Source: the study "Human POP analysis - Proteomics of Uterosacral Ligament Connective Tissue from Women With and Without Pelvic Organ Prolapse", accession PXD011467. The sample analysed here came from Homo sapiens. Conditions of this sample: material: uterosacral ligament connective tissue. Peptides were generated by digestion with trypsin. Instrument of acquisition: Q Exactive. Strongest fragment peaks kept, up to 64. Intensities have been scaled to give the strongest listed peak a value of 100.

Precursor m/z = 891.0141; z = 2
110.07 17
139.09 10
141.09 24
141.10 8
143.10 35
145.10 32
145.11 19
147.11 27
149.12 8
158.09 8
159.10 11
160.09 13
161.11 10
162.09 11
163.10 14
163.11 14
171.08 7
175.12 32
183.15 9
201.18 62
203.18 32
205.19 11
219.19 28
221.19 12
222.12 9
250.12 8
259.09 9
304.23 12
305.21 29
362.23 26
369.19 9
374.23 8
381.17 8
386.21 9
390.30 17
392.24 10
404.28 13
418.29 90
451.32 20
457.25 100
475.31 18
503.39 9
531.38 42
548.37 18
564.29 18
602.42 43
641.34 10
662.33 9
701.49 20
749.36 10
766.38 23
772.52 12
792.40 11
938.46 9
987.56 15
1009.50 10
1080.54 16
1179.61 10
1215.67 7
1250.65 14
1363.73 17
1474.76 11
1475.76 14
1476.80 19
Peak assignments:
- y1 +R, 175.12
- y3 +PN, 386.21
- y4 +A, 457.25
- y7 +PPD, 766.38
- y9 +TA, 938.46
- y10 +A, 1009.50
- y11 +A, 1080.54
- y12 +V, 1179.61
- y13 +A, 1250.65
- y14 +L, 1363.73
- b1 +[iTRAQ8plex]-L, 418.29
- b2 +L, 531.38
- b3 +A, 602.42
- b4 +V, 701.49
- b5 +A, 772.52
- y1-NH3, 158.09
- y3-NH3, 369.19
- y7-NH3, 749.36
- a1, 390.30
- a2, 503.39
- int. APPD, 381.17
Peptide candidates: {"[iTRAQ8plex]-LLAVAATAPPDAPNR": "very strong, 99%"}
Theoretical neutral mass: 1780.0150 Da
Mass error: -0.8 ppm
Bond coverage: 10 of 14
Protein's organism: Homo sapiens
Measured neutral mass: 1780.014 Da
Residues the ladder does not order: T7-A8, P9-D11, P13-N14